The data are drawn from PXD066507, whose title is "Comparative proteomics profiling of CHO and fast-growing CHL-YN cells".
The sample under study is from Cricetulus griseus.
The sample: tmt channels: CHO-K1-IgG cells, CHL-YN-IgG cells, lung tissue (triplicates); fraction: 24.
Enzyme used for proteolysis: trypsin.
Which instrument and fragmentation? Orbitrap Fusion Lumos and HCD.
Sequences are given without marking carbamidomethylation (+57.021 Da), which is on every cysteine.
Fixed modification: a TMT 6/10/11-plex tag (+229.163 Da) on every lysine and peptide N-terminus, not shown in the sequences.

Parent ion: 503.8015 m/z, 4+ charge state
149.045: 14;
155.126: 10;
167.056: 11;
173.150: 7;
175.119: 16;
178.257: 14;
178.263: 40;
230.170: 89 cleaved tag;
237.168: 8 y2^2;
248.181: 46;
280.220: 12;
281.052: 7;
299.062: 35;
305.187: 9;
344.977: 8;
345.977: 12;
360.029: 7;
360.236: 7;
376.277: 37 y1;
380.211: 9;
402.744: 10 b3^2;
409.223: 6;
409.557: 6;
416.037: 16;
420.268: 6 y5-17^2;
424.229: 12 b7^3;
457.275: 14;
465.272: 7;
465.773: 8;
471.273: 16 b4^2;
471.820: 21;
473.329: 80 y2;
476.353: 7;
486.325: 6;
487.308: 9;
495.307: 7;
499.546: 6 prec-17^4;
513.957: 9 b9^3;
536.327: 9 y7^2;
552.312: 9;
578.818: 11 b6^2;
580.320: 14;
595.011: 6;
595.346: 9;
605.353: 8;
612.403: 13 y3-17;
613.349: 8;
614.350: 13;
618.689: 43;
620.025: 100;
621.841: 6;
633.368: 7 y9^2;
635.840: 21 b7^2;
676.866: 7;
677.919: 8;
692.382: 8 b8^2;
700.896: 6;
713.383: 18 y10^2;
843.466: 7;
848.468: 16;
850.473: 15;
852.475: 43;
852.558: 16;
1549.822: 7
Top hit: KCGHTNNLRPK (confidence 99%)
Chemical formula: C78[13C]12H153N24[15N]3O22S | Calculated mass: 2011.1718 Da | Share of listed intensity explained: 34% | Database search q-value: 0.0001 | Precursor neutral mass: 2011.177 Da | Residues whose order the peaks leave open: T5-N6